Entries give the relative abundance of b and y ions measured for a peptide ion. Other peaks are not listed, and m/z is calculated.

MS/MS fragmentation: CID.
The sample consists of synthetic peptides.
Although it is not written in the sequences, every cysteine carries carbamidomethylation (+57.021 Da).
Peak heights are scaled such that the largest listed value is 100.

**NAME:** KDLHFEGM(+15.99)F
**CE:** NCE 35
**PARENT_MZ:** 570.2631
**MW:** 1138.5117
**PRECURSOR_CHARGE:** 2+
1011.424 : 10 [y8]
974.440 : 7 [b8]
896.397 : 7 [y7]
827.405 : 9 [b7]
783.313 : 16 [y6]
770.383 : 31 [b6]
646.254 : 32 [y5]
641.341 : 33 [b5]
506.216 : 1 [y8^2]
499.186 : 8 [y4]
494.272 : 48 [b4]
487.724 : 100 [b8^2]
414.206 : 3 [b7^2]
392.160 : 1 [y6^2]
385.695 : 1 [b6^2]
370.143 : 11 [y3]
357.213 : 8 [b3]
321.174 : 1 [b5^2]
313.122 : 6 [y2]
247.640 : 1 [b4^2]
244.129 : 4 [b2]
166.086 : 2 [y1]

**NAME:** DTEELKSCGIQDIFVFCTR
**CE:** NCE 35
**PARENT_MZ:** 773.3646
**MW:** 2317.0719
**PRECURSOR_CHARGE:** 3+
1882.889 : 1 [b16]
1636.752 : 1 [b14]
1489.684 : 2 [b13]
1376.600 : 3 [b12]
1298.656 : 1 [y10]
1261.573 : 3 [b11]
1185.572 : 5 [y9]
1133.514 : 15 [b10]
1072.487 : 4 [b18^2]
1057.514 : 13 [y8]
1051.506 : 5 [y17^2]
1020.430 : 6 [b9]
963.409 : 9 [b8]
942.487 : 31 [y7]
941.948 : 31 [b16^2]
922.463 : 6 [y15^2]
868.414 : 44 [b15^2]
865.921 : 7 [y14^2]
829.403 : 100 [y6]
818.880 : 36 [b14^2]
803.378 : 2 [b7]
801.874 : 5 [y13^2]
758.358 : 3 [y12^2]
745.346 : 85 [b13^2]
716.346 : 14 [b6]
688.804 : 50 [b12^2]
682.334 : 46 [y5]
678.342 : 5 [y11^2]
631.290 : 11 [b11^2]
593.290 : 7 [y9^2]
588.251 : 13 [b5]
583.266 : 72 [y4]
567.261 : 6 [b10^2]
529.260 : 4 [y8^2]
510.719 : 2 [b9^2]
482.208 : 2 [b8^2]
475.167 : 6 [b4]
471.747 : 4 [y7^2]
436.197 : 23 [y3]
415.205 : 4 [y6^2]
402.193 : 1 [b7^2]
346.124 : 1 [b3]
292.136 : 1 [y4^2]
276.167 : 4 [y2]
218.602 : 1 [y3^2]

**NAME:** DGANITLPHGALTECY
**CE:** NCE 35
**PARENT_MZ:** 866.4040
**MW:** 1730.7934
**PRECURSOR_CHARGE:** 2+
1550.727 : 1 [b15]
1488.715 : 1 [y13]
1390.696 : 13 [b14]
1374.672 : 7 [y12]
1261.654 : 56 [b13]
1261.588 : 56 [y11]
1160.606 : 48 [b12]
1160.541 : 48 [y10]
1047.522 : 100 [b11]
1047.456 : 100 [y9]
976.485 : 1 [b10]
950.404 : 4 [y8]
919.463 : 3 [b9]
813.345 : 5 [y7]
808.891 : 8 [y15^2]
782.404 : 1 [b8]
780.380 : 3 [y14^2]
775.867 : 27 [b15^2]
756.323 : 1 [y6]
744.861 : 5 [y13^2]
695.852 : 5 [b14^2]
685.352 : 33 [b7]
685.286 : 33 [y5]
631.330 : 2 [b13^2]
631.298 : 2 [y11^2]
572.267 : 16 [b6]
572.202 : 16 [y4]
524.265 : 1 [b11^2]
524.232 : 1 [y9^2]
471.220 : 16 [b5]
471.154 : 16 [y3]
460.235 : 1 [b9^2]
358.136 : 3 [b4]
342.112 : 13 [y2]
244.093 : 1 [b3]